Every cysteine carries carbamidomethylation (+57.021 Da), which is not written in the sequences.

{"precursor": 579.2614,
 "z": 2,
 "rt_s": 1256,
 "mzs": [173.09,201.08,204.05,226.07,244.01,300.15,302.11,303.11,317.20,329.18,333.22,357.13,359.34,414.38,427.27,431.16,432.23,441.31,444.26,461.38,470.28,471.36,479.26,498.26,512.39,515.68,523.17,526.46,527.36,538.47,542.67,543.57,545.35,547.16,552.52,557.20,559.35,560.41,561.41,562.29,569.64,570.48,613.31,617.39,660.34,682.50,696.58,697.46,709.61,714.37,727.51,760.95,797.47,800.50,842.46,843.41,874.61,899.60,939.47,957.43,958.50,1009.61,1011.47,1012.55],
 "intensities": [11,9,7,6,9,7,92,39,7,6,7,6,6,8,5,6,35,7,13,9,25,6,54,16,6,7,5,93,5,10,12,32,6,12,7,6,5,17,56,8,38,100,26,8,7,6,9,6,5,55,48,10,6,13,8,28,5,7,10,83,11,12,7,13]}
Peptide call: SLNETDGFM[Oxidation]K (99%)
Mods: oxidation on M9; Chemical formula: C48H76N12O19S; Calculated mass: 1156.5070 Da; Precursor mass error: +1.0 ppm; Matched intensity: 39%; Bonds covered: 7 of 9; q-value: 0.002; Protein: Dihydrolipoyl dehydrogenase (pdhD, P21880); Protein positions: 391-400; Species: Bacillus subtilis; Precursor neutral mass: 1156.508 Da; Order taken from the database: S1-L2, F8-M9
Ion assignments:
173.09 a(2)
201.08 b(2)
427.27 b(4)-NH3
441.31 y(3)
444.26 b(4)
470.28 y(8)-H2O++
479.26 y(8)++
498.26 y(4)
545.35 b(5)
570.48 precursor-H2O++
613.31 y(5)
660.34 b(6)
714.37 y(6)
843.41 y(7)
939.47 y(8)-H2O
957.43 y(8)
958.50 y(8) isotope
1011.47 b(9)

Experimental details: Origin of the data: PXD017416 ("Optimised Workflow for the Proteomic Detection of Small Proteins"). In terms of species, the sample is from Bacillus subtilis subsp. subtilis str. 168. Experimental condition: strain: 168 trp+; material: cells (intracellular proteins); extract: Lys-C digest; method: LTQ Orbitrap Elite, CID. The spectra were recorded with CID fragmentation. Fragment masses are of low resolution, good to about 0.5 m/z.